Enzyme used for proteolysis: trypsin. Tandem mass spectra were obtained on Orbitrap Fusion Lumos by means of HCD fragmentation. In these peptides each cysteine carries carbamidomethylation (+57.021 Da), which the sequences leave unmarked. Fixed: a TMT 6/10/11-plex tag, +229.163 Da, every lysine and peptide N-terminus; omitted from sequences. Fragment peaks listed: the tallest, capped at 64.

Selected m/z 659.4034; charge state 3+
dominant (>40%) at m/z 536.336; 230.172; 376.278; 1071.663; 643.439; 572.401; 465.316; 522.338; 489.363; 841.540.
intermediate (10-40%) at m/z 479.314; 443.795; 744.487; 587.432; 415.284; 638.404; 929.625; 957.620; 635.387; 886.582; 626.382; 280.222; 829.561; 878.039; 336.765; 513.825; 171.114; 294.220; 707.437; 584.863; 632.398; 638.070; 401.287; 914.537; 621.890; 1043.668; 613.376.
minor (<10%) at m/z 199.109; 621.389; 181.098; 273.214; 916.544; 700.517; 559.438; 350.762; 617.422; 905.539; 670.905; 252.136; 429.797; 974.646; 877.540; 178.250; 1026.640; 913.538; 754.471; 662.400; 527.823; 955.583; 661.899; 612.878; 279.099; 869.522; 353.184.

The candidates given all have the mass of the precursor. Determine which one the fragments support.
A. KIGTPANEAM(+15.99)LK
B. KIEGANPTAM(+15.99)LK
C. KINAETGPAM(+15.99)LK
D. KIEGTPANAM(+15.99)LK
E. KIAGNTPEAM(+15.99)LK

Select B (KIEGANPTAM(+15.99)LK).

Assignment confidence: 99%
Explained peaks: 171.11: internal-PT-CO | 181.10: internal-PT-H2O | 199.11: internal-PT | 230.17: whole tag | 294.22: b1²⁺ | 350.76: b2²⁺ | 376.28: y1 | 415.28: b3²⁺ | 443.80: b4²⁺ | 479.31: b5²⁺ | 489.36: y2 | 527.82: b6-NH3²⁺ | 536.34: b6²⁺ | 559.44: a1 | 572.40: y3-CH4SO | 584.86: b7²⁺ | 587.43: b1 | 626.38: b8-H2O²⁺ | 635.39: b8²⁺ | 638.07: precursor-CH4SO³⁺ | 638.40: precursor-CH4SO³⁺+i | 643.44: y4-CH4SO | 661.90: b9-H2O²⁺ | 662.40: b9-H2O²⁺+i | 670.91: b9²⁺ | 700.52: b2 | 707.44: y4 | 744.49: y5-CH4SO | 829.56: b3 | 841.54: y6-CH4SO | 886.58: b4 | 905.54: y6 | 929.63: a5 | 955.58: y7-CH4SO | 957.62: b5 | 1043.67: a6 | 1071.66: b6